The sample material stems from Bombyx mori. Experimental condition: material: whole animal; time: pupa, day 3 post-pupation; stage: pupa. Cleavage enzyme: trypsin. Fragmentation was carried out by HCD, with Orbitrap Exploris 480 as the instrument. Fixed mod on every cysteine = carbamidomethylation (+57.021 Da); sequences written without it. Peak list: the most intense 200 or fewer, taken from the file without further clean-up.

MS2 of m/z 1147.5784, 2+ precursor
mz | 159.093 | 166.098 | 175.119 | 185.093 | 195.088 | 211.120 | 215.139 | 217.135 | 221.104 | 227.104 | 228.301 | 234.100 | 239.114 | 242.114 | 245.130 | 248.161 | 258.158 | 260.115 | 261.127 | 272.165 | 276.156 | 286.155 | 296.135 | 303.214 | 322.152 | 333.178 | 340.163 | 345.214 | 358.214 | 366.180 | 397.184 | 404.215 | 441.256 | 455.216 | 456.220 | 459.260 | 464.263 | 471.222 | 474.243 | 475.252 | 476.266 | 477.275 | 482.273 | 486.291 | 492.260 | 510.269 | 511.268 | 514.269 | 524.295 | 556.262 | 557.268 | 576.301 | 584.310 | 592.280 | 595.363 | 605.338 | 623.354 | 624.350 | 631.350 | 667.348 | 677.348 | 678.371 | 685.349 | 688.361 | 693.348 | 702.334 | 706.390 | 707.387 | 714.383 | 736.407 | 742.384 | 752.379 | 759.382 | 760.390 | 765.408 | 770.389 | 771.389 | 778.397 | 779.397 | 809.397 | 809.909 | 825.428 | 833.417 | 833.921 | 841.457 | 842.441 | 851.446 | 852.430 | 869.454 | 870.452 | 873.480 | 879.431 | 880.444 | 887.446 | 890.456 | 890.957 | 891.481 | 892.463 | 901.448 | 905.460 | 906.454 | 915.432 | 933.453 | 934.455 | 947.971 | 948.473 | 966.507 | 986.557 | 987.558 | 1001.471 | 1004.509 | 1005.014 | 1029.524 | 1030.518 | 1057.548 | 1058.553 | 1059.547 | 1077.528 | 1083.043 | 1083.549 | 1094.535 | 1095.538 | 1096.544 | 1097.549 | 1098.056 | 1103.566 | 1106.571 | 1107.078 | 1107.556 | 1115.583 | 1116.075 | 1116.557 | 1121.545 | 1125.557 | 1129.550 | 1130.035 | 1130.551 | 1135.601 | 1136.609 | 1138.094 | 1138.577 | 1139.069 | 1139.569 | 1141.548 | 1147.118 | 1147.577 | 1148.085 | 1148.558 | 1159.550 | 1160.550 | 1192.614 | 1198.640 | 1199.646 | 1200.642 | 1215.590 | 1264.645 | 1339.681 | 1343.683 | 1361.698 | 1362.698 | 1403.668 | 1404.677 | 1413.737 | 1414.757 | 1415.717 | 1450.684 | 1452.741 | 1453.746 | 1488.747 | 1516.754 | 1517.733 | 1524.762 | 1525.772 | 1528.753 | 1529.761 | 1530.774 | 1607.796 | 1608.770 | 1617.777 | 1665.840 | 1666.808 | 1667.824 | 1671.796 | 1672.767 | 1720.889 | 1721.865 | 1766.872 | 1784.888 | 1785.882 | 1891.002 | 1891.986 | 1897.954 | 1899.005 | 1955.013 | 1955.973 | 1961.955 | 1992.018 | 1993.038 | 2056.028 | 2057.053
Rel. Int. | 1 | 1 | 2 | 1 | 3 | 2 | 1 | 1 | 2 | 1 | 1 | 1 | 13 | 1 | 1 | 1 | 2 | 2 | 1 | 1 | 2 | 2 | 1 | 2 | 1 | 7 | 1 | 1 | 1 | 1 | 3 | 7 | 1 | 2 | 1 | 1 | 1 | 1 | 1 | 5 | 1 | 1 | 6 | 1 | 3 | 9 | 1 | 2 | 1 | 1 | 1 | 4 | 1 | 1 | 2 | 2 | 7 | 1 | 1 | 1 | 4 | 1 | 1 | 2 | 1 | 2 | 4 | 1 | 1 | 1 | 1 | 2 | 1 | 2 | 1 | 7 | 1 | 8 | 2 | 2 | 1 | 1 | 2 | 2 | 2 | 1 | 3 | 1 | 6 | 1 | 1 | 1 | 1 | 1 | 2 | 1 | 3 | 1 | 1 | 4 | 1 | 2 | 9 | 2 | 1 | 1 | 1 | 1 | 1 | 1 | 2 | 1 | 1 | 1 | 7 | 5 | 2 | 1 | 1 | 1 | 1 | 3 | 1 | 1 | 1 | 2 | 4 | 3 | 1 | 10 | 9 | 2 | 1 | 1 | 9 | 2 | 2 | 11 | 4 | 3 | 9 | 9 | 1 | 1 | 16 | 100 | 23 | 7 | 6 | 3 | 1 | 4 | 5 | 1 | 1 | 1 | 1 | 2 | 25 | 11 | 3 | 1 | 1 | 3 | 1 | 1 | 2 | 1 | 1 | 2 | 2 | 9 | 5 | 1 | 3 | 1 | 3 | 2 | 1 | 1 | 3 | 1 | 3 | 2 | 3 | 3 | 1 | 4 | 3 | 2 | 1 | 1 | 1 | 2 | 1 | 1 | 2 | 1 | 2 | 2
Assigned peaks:
211.120  a2+
215.139  internal-IT
217.135  internal-PF-CO
221.104  b2-H2O+
227.104  internal-PE
239.114  b2+
245.130  internal-PF
261.127  internal-LM(+15.99)
276.156  y2+
322.152  b3-H2O+
333.178  y3+
340.163  b3+
358.214  internal-PFI
397.184  b4+
404.215  y4+
459.260  internal-PFIT
471.222  internal-PEPF
475.252  y5+
482.273  a5+
492.260  b5-H2O+
510.269  b5+
511.268  b5+ M+1
576.301  y6+
584.310  internal-PEPFI
605.338  b6-H2O+
623.354  b6+
677.348  y7+
702.334  b12++
706.390  b7-CH4SO+
707.387  b7-CH4SO+ M+1
752.379  b7-H2O+
760.390  y8-H2O+
770.389  b7+
771.389  b7+ M+1
778.397  y8+
779.397  y8+ M+1
809.397  b14++
869.454  b8-CH4SO+
870.452  b8-CH4SO+ M+1
891.481  y9+
901.448  b16-H2O++
905.460  a8+
933.453  b8+
934.455  b8+ M+1
966.507  b9-CH4SO+
1115.583  precursor-CH4SO++
1116.075  precursor-CH4SO++ M+1
1135.601  y11+
1136.609  y11+ M+1
1138.577  precursor-H2O++
1139.069  precursor-H2O++ M+1
1139.569  precursor-H2O++ M+2
1141.548  b10-H2O+
1147.577  precursor++
1148.085  precursor++ M+1
1159.550  b10+
1160.550  b10+ M+1
1264.645  y12+
1339.681  b12-CH4SO+
1343.683  y13-H2O+
1361.698  y13+
1362.698  y13+ M+1
1403.668  b12+
1404.677  b12+ M+1
1516.754  b13+
1524.762  y14+
1525.772  y14+ M+1
1607.796  y15-CH4SO+
1671.796  y15+
1720.889  y16-CH4SO+
1766.872  y16-H2O+
1784.888  y16+
1785.882  y16+ M+1
1891.002  y18-CH4SO+
1897.954  y17+
2056.028  y19+
Leading candidate: HTTGILM(+15.99)YPEPFITTTAAGEK (confidence 0.99)
Elemental formula: C103H160N24O33S
Precursor error: +5.3 ppm
Intensity explained: 65%
Bond coverage: 17 of 20
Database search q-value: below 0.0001
Protein match: GB1/RHD3-type G domain-containing protein (101737960, A0A8R2ANI8)
Protein positions: 96-116
Protein's organism: Bombyx mori